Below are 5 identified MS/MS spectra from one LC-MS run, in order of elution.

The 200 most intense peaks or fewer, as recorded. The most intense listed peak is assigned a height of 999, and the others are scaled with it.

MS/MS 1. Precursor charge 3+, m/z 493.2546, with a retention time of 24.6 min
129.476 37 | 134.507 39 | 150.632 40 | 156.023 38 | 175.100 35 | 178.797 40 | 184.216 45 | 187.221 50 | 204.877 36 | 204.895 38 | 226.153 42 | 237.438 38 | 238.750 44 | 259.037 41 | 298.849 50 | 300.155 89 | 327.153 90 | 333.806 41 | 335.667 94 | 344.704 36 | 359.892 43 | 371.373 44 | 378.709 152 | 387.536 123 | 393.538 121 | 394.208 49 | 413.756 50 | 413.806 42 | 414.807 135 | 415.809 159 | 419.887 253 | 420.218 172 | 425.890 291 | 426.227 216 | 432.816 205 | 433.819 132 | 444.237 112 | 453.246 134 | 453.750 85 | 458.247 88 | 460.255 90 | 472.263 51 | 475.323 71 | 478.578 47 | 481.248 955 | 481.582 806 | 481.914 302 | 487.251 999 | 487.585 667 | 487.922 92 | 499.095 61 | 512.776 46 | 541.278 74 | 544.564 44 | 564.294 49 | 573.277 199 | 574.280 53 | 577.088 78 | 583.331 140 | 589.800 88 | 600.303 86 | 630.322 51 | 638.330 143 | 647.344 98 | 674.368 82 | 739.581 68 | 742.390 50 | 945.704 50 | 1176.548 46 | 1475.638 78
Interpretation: GNSRSAPPTRGPPPS (confidence 0.90)
Modifications: none
Precursor error: -0.9 ppm
Protein: RNA-binding motif protein, X chromosome (RBMX, P38159)
Annotated peaks: y3 at 300.155; b7-NH3++ at 327.153; b7++ at 335.667; y9-H2O++ at 444.237; y9++ at 453.246; y9++ 13C at 453.750; precursor-H2O+++ at 487.251; precursor-H2O+++ 13C at 487.585; precursor-H2O+++ 13C2 at 487.922; b11++ at 541.278; b6 at 573.277; b6 13C at 574.280; b12++ at 589.800; b13++ at 638.330

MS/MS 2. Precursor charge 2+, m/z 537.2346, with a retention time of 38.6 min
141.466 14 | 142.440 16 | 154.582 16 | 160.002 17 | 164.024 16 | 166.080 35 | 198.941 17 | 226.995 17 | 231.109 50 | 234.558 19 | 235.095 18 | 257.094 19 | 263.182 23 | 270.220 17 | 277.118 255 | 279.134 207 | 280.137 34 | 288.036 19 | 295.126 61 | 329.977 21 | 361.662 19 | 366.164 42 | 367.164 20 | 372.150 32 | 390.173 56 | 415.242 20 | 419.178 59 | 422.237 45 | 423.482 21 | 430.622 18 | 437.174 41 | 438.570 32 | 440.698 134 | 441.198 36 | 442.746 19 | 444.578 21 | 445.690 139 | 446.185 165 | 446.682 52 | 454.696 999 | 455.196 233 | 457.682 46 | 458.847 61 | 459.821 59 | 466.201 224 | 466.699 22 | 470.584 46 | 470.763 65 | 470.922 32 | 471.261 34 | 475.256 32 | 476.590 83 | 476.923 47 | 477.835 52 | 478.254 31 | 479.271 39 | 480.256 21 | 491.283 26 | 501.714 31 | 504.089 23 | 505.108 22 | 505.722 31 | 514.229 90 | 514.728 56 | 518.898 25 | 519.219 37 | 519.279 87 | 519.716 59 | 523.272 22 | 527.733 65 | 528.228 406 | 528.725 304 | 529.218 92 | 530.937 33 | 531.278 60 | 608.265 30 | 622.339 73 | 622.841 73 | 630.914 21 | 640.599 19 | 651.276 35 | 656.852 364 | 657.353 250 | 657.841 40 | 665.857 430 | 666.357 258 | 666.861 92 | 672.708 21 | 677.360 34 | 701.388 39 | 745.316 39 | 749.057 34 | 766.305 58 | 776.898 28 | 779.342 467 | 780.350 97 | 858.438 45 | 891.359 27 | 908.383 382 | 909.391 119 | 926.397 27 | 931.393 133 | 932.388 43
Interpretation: AAGEHAGGQEF (confidence 0.99)
Modifications: none
Precursor error: -2.5 ppm
Protein: Apolipoprotein B receptor (APOBR, Q0VD83)
Annotated peaks: y2-H2O at 277.118; y2 at 295.126; internal-GGQE at 372.150; b9++ at 390.173; b10-H2O++ at 445.690; b10-NH3++ at 446.185; b10++ at 454.696; b10++ 13C at 455.196; y9-NH3++ at 457.682; b5 at 466.201; y10++ at 501.714; y5-H2O at 519.219; precursor-H2O++ at 528.228; precursor-H2O++ 13C at 528.725; y6 at 608.265; b8 at 651.276; y7 at 745.316; b9 at 779.342; b9 13C at 780.350; b10-NH3 at 891.359; b10 at 908.383; b10 13C at 909.391; y9 at 931.393; y9 13C at 932.388

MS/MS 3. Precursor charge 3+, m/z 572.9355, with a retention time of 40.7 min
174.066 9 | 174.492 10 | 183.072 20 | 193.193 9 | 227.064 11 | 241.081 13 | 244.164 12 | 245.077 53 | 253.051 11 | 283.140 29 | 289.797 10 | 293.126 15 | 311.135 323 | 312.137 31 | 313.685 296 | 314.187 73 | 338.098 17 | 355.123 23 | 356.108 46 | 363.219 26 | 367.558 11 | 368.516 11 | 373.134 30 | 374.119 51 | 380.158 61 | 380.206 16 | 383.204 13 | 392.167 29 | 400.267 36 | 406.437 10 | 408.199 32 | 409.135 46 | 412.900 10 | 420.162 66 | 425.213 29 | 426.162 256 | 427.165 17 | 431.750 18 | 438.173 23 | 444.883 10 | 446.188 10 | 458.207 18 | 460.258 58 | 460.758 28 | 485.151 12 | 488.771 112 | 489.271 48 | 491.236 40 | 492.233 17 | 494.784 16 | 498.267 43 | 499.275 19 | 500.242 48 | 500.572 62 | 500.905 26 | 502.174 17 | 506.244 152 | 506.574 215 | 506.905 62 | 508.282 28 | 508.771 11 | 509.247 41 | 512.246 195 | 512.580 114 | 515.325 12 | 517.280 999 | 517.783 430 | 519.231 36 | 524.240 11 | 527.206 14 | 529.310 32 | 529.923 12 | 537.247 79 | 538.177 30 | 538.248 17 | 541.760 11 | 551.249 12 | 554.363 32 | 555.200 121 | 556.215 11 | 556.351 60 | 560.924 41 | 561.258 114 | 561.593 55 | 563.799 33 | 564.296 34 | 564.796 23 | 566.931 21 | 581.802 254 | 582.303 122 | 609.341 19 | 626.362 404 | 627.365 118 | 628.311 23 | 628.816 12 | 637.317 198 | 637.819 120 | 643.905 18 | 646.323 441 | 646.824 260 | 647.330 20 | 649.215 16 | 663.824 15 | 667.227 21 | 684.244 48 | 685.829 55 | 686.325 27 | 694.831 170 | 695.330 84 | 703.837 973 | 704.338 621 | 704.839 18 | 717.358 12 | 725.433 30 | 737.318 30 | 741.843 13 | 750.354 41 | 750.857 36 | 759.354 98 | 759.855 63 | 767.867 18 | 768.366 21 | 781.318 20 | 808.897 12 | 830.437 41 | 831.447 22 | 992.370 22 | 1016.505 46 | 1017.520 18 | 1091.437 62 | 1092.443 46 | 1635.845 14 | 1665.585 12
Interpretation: (-17.03)-QAQDEEGGGHVPERPK (confidence 0.99)
Modifications: cyclisation to pyroglutamate on the N-terminus
Precursor error: -1.0 ppm
Protein: Lymphocyte-specific protein 1 (LSP1, P33241)
Annotated peaks: internal-DE-H2O at 227.064; y2 at 244.164; internal-DE at 245.077; a3 at 283.140; b3-H2O at 293.126; b3 at 311.135; b3 13C at 312.137; y5++ at 313.685; y5++ 13C at 314.187; internal-QDE-H2O at 355.123; internal-DEE-H2O at 356.108; y6++ at 363.219; internal-QDE at 373.134; internal-DEE at 374.119; internal-PER at 383.204; y3 at 400.267; b4-NH3 at 409.135; b4 at 426.162; b4 13C at 427.165; y7++ at 431.750; y8++ at 460.258; y8++ 13C at 460.758; y9++ at 488.771; y9++ 13C at 489.271; internal-QDEE at 502.174; y10-NH3++ at 508.771; y14+++ at 512.246; y14+++ 13C at 512.580; y10++ at 517.280; y10++ 13C at 517.783; a5 at 527.206; y4 at 529.310; b5-NH3 at 538.177; b5 at 555.200; precursor-H2O+++ at 566.931; y11++ at 581.802; y11++ 13C at 582.303; y5-NH3 at 609.341; y5 at 626.362; y5 13C at 627.365; y12-H2O++ at 637.317; y12-H2O++ 13C at 637.819; y12++ at 646.323; y12++ 13C at 646.824; y12++ 13C2 at 647.330; b6 at 684.244; y13-H2O++ at 694.831; y13-H2O++ 13C at 695.330; y13++ at 703.837; y13++ 13C at 704.338; y13++ 13C2 at 704.839; y6 at 725.433; b14++ at 737.318; y14-NH3++ at 759.354; y14-NH3++ 13C at 759.855; y14++ at 767.867; y14++ 13C at 768.366; b10 at 992.370; b11 at 1091.437; b11 13C at 1092.443

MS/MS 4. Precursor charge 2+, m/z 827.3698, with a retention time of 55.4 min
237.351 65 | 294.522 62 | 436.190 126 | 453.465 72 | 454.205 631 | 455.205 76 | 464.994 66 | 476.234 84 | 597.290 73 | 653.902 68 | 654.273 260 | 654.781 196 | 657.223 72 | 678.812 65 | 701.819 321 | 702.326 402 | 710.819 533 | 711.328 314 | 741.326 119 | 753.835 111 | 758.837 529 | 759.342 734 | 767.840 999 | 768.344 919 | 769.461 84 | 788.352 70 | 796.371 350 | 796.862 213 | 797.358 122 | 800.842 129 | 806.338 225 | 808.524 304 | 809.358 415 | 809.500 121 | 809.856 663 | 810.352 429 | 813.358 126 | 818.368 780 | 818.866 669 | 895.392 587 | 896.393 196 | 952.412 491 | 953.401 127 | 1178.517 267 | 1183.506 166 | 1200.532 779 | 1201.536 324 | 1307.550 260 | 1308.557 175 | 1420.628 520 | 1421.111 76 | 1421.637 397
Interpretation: SAHGTPGSEAGPEELNT (confidence 0.90)
Modifications: none
Precursor error: -1.7 ppm
Protein: Membrane-spanning 4-domains subfamily A member 3 (MS4A3, Q96HJ5)
Annotated peaks: b5-H2O at 436.190; b5 at 454.205; b5 13C at 455.205; y4 at 476.234; b14++ at 654.273; b15-H2O++ at 701.819; y6 at 702.326; b15++ at 710.819; y7-H2O at 741.326; b16-H2O++ at 758.837; y7 at 759.342; b16++ at 767.840; b16++ 13C at 768.344; b9-H2O at 806.338; y8-NH3 at 813.358; precursor-H2O++ at 818.368; precursor-H2O++ 13C at 818.866; b10 at 895.392; b10 13C at 896.393; b11 at 952.412; b13 at 1178.517; y12-NH3 at 1183.506; y12 at 1200.532; y12 13C at 1201.536; b14 at 1307.550; b14 13C at 1308.557; b15 at 1420.628; b15 13C at 1421.637

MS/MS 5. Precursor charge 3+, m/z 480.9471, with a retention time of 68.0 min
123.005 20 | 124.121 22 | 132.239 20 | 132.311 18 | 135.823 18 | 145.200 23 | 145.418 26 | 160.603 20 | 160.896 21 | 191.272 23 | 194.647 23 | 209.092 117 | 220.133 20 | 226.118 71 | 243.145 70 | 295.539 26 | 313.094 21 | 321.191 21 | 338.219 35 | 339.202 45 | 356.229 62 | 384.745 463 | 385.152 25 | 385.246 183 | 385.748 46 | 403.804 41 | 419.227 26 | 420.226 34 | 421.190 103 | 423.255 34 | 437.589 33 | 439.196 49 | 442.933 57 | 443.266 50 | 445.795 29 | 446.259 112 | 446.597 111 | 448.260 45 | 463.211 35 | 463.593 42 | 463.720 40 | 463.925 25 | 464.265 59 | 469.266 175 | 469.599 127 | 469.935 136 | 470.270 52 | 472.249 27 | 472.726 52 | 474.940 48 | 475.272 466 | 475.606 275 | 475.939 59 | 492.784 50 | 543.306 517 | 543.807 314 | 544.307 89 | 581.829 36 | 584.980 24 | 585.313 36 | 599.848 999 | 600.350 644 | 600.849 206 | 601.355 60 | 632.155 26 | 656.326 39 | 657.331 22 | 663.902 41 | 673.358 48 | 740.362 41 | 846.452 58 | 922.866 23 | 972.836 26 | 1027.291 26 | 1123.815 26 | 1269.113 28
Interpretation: NKLTSEARGRIPV (confidence 0.90)
Modifications: none
Precursor error: -1.0 ppm
Protein: Myeloid cell nuclear differentiation antigen (MNDA, P41218)
Annotated peaks: b2-NH3 at 226.118; b2 at 243.145; b3-H2O at 338.219; b3-NH3 at 339.202; b3 at 356.229; y7++ at 384.745; y7++ 13C at 385.246; y7++ 13C2 at 385.748; y12+++ at 442.933; y12+++ 13C at 443.266; precursor-H2O+++ at 474.940; precursor-NH3+++ at 475.272; precursor-NH3+++ 13C at 475.606; precursor-NH3+++ 13C2 at 475.939; y9++ at 492.784; y10++ at 543.306; y10++ 13C at 543.807; y10++ 13C2 at 544.307; y11++ at 599.848; y11++ 13C at 600.350; y11++ 13C2 at 600.849; y11++ 13C3 at 601.355; b6-NH3 at 656.326; b6-NH3 13C at 657.331; y12++ at 663.902; b6 at 673.358

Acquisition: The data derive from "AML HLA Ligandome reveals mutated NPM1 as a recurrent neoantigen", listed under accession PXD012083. The biological material was derived from Homo sapiens. Sample details: material: peripheral blood mononuclear cells; clinical group: acute myeloid leukemia; extract: HLA-bound peptides (immunoprecipitation). Prep note: protease digestion skipped. Fragmentation by CID.